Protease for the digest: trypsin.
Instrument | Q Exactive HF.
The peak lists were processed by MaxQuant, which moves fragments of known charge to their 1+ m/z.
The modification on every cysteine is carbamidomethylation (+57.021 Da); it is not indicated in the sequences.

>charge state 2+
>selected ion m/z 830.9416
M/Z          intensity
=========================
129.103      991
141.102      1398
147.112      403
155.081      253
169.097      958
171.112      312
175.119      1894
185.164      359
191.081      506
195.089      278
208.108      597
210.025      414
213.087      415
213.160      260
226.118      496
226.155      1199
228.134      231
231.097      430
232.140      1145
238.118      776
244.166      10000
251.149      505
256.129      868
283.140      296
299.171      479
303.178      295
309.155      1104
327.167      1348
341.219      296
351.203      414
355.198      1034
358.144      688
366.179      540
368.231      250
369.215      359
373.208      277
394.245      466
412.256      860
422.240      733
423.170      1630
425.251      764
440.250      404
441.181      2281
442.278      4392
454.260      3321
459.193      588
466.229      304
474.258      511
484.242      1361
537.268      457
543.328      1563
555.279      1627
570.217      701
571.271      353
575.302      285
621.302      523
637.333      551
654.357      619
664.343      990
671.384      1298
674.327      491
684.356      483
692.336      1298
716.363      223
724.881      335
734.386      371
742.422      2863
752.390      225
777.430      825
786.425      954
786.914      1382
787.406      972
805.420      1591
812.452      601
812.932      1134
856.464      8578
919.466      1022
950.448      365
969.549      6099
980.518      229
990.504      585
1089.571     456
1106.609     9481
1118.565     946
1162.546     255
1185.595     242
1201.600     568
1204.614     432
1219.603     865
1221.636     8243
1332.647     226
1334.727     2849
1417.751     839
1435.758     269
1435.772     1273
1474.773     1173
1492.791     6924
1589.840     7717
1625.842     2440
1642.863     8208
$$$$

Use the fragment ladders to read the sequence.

Precursor m/z 830.9416, charge 2+, neutral mass 1659.869 Da.

y series, read from the C-terminus, starting from water plus a proton (19.018):
y1 175.119: +156.101 = R
y2 232.140: +57.021 = G
y4 442.278: +210.138 = a gap that could be L/I + P
y5 543.328: +101.050 = T
y6 671.384: +128.056 = Q
y7 742.422: +71.038 = A
y8 856.464: +114.042 = N
y9 969.549: +113.085 = L/I
y10 1106.609: +137.060 = H
y11 1221.636: +115.027 = D
y12 1334.727: +113.091 = L/I
y13 1435.772: +101.045 = T
y14 1492.791: +57.019 = G
y15 1589.840: +97.049 = P
Delta (MH+ - last y): 71.04 = A

b series, read from the N-terminus, starting from a proton (1.007):
b2 169.097: +168.090 = a gap that could be A + P
b3 226.118: +57.021 = G
b4 327.167: +101.049 = T
b5 440.250: +113.083 = L/I
b6 555.279: +115.029 = D
b7 692.336: +137.057 = H
b8 805.420: +113.084 = L/I
b9 919.466: +114.046 = N
b10 990.504: +71.038 = A
b11 1118.565: +128.061 = Q
b12 1219.603: +101.038 = T

Putting the steps together: APGTLDHLNAQT[210.138 Da]GR. This is not a full sequence. Read L as L or I.

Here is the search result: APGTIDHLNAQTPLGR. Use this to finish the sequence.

Gap 210.138 -> PL (210.137)
The whole peptide comes to 1659.869 Da, against 1659.869 measured.

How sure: 0.99
Peak assignments: 175.119: y1 +R, 232.140: y2 +G, 442.278: y4 +PL, 543.328: y5 +T, 671.384: y6 +Q, 742.422: y7 +A, 856.464: y8 +N, 969.549: y9 +L, 1106.609: y10 +H, 1221.636: y11 +D, 1334.727: y12 +I, 1435.772: y13 +T, 1492.791: y14 +G, 1589.840: y15 +P, 169.097: b2 +AP, 226.118: b3 +G, 327.167: b4 +T, 440.250: b5 +I, 555.279: b6 +D, 692.336: b7 +H, 805.420: b8 +L, 919.466: b9 +N, 990.504: b10 +A, 1118.565: b11 +Q, 1219.603: b12 +T, 425.251: y4-NH3, 654.357: y6-NH3, 1089.571: y10-NH3, 1204.614: y11-NH3, 1417.751: y13-H2O, 1474.773: y14-H2O, 786.425: y15-H2O²⁺, 786.914: y15-NH3²⁺, 208.108: b3-H2O, 309.155: b4-H2O, 422.240: b5-H2O, 537.268: b6-H2O, 674.327: b7-H2O, 787.406: b8-H2O, 1201.600: b12-H2O, 141.102: a2, 299.171: a4, 412.256: a5, 664.343: a7, 777.430: a8, 155.081: PG internal, 171.112: LG internal, 228.134: LN internal, 238.118: PGT-H2O internal, 251.149: HL internal, 256.129: PGT internal, 366.179: IDH internal, 369.215: PGTI internal, 484.242: PGTID internal, 621.302: PGTIDH internal